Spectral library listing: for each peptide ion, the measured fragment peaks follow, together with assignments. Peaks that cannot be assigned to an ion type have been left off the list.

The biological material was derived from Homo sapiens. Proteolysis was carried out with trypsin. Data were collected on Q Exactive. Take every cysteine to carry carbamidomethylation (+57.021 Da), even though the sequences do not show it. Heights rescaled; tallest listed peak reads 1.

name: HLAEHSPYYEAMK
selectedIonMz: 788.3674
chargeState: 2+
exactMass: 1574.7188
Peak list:
110.072; 0.80 immonium H,
129.102; 0.39 y(1)-18,
130.087; 0.13 y(1)-17,
136.075; 0.14 immonium Y,
147.112; 0.54 y(1),
223.155; 0.87 a(2),
251.150; 1.00 b(2),
278.154; 0.15 y(2),
304.175; 0.22 b(3)-18,
614.276; 0.39 b(10)^2,
649.792; 0.20 b(11)^2,
901.401; 0.18 y(7),
988.441; 0.17 y(8),
1325.575; 0.41 y(11)
Reliability: high

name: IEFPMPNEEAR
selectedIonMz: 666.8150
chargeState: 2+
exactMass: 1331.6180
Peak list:
102.056; 0.06 immonium E,
120.081; 0.56 immonium F,
175.119; 0.30 y(1),
201.106; 0.21 PM-28 internal,
215.139; 0.51 a(2),
217.134; 0.10 FP-28 internal,
229.100; 0.15 PM internal,
243.134; 0.83 b(2),
245.128; 0.12 FP internal,
246.156; 0.13 y(2),
358.173; 0.18 y(6)^2,
423.693; 0.10 y(7)^2,
472.218; 0.16 y(8)^2,
545.751; 0.16 y(9)^2,
846.370; 0.18 y(7),
943.429; 1.00 y(8),
1090.503; 0.19 y(9)
Reliability: high